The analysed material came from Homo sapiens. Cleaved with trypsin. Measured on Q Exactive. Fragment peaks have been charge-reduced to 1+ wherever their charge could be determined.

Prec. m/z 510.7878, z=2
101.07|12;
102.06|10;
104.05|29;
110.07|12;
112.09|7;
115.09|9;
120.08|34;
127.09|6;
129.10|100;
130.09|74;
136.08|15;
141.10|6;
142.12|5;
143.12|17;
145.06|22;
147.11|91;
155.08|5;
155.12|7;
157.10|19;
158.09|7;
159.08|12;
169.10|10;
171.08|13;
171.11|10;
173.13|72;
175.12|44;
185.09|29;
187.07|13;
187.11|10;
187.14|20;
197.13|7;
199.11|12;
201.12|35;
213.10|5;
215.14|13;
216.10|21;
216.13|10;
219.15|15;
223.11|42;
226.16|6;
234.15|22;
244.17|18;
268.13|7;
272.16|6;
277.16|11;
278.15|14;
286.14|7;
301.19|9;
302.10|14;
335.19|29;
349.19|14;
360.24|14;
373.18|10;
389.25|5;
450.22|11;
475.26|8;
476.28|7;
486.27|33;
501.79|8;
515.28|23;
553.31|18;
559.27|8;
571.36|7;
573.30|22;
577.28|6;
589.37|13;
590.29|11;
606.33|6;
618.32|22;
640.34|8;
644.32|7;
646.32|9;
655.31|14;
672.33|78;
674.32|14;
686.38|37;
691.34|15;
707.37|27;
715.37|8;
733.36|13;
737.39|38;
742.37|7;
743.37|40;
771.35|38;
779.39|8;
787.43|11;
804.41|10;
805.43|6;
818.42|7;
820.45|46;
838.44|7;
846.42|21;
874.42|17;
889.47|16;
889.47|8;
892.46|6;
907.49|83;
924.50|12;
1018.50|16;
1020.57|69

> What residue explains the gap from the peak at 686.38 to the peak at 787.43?
The step is 101.05; threonine (T) has residue mass 101.05 and matches it.

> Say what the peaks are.
112.09 is imm(R-NH3); 129.10 is y1-H2O; 130.09 is y1-NH3; 147.11 is y1; 173.13 is a2; 201.12 is b2; 216.13 is y2-H2O; 234.15 is y2; 335.19 is y3; 373.18 is internal-TRD; 450.22 is y4; 486.27 is internal-ITRD; 571.36 is b5; 606.33 is y5; 686.38 is b6; 707.37 is y6; 787.43 is b7; 820.45 is y7; 889.47 is y8-H2O; 907.49 is y8; 1020.57 is precursor

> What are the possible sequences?
ISITRDTSK 99%